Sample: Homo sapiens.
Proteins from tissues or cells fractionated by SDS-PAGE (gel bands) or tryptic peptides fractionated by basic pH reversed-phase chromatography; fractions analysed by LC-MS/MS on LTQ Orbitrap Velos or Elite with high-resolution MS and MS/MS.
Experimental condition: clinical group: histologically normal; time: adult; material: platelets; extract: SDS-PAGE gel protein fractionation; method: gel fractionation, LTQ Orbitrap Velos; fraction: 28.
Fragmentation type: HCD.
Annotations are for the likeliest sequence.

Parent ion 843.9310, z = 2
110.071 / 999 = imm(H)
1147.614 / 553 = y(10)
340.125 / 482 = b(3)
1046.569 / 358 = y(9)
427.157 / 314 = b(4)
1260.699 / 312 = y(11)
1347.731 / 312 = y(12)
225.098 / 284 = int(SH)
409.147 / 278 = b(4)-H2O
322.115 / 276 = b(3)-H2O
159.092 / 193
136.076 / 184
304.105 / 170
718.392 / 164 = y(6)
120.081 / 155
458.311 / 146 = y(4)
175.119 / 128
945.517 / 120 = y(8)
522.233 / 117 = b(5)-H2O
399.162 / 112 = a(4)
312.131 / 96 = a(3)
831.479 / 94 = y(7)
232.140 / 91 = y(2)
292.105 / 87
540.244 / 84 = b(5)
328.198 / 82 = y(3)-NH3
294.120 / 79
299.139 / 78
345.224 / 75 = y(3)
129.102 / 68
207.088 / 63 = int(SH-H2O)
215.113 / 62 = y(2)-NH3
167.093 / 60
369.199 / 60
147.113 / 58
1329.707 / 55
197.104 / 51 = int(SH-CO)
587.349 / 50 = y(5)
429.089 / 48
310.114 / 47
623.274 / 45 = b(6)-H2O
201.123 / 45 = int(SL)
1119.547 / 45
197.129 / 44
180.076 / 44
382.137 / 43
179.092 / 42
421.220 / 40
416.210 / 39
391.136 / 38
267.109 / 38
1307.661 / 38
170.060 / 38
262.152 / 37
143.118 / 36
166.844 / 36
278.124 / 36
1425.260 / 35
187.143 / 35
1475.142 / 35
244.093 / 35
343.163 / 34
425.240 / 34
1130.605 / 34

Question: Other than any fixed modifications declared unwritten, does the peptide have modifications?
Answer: The answer is no.

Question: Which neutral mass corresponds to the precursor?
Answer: Take the m/z, subtract 1.00728, multiply what remains by 2, and you get 1685.847 Da.

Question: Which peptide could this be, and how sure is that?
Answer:
1) DSHSLTTNIMEILRG (99%)

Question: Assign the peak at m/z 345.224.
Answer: That peak, m/z 345.224, is y(3): the last 3 residues (LRG), charge 1+.

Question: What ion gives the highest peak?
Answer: The ion observed at m/z 110.071 is imm(H). It represents the immonium ion of histidine.

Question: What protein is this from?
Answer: Fibrinogen alpha chain (FGA, P02671), residues 101 to 115.